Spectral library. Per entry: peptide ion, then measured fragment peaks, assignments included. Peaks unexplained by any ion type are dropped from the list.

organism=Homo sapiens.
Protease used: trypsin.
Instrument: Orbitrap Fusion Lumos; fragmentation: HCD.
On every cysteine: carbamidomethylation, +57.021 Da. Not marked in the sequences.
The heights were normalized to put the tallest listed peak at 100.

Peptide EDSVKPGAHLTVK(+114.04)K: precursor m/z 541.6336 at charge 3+
147.113 11 y(1)
226.118 6 internal PGA
227.066 9 b(2)-18
245.077 14 b(2)
314.098 9 b(3)-18
332.111 11 b(3)
354.214 17 internal KPGA
389.250 26 y(2)
420.259 16 y(6)^2+
443.264 8 internal TVK(+114.04)
452.220 40 b(9)-18^2+
461.228 19 b(9)^2+
488.319 12 y(3)
498.617 10 y(13)^3+
498.956 11 y(13)^3+ 13C
523.812 13 y(9)-18^2+
532.815 88 y(9)^2+
535.631 100 p-18^3+
559.292 9 b(11)-18^2+
589.368 58 y(4)
596.862 50 y(10)^2+
689.913 23 y(12)^2+
702.452 45 y(5)
738.900 8 b(13)^2+
766.367 20 b(8)-18
839.508 9 y(6)
903.428 9 b(9)-18
1064.624 27 y(9)
Match probability: 85%
Other contenders: EDSVKPGAHLTVKK(+114.04) (15%)

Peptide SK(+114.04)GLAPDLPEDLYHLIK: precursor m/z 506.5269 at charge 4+
185.092 10 internal PD-28
199.107 12 internal PE-28
213.087 52 internal PD
227.102 12 internal PE
326.172 16 internal PDL
342.131 9 internal PED
376.542 30 y(9)^3+
484.930 42 y(12)^3+
500.285 22 b(4)
510.342 23 y(4)
553.314 10 b(5)-18
564.310 100 y(9)^2+
571.320 63 b(5)
620.852 11 y(10)^2+
673.405 19 y(5)
783.400 52 b(7)
786.494 15 y(6)
901.518 33 y(7)
1030.556 24 y(8)
1127.606 40 y(9)
Match probability: 99%